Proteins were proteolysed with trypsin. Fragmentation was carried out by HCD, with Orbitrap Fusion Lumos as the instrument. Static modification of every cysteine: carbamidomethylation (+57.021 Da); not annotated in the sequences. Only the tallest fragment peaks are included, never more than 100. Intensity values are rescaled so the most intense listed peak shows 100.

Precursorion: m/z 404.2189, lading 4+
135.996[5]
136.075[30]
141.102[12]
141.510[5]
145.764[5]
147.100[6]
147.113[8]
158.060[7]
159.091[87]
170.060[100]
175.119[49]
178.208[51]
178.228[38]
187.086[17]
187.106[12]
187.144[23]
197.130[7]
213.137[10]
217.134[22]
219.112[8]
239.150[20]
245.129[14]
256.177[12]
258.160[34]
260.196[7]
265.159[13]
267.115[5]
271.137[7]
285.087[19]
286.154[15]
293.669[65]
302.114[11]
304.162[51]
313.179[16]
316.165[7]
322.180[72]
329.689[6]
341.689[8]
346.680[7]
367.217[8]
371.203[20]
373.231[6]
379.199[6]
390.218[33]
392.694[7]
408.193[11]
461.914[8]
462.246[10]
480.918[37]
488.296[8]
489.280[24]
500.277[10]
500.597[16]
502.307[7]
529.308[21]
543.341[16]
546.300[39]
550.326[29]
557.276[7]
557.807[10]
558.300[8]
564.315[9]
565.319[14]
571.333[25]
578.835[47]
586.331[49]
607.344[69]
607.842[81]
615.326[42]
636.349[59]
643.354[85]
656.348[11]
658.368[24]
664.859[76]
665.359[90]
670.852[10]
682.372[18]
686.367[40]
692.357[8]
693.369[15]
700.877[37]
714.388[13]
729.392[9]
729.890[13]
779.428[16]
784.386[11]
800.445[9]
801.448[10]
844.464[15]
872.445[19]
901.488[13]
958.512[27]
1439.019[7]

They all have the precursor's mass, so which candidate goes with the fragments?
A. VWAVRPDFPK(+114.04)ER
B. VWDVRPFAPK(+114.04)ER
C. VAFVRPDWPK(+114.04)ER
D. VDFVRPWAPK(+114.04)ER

VWDVRPFAPK(+114.04)ER, option B. For the b and y ions, the match counts are 7 for A, 12 for B, 5 for C and 6 for D.

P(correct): 0.99
Fragment matches: 159.091 -> immonium W | 175.119 -> y1 | 258.160 -> a2 | 286.154 -> b2 | 304.162 -> y2 | 316.165 -> internal PFA | 322.180 -> y4 2+ | 371.203 -> internal DVR | 546.300 -> y3 | 557.807 -> y8 2+ | 558.300 -> internal FAPK(+114.04) | 607.344 -> y9 2+ | 607.842 -> y9 2+ isotope | 643.354 -> y4 | 656.348 -> b5 | 664.859 -> y10 2+ | 665.359 -> y10 2+ isotope | 714.388 -> y5 | 958.512 -> y7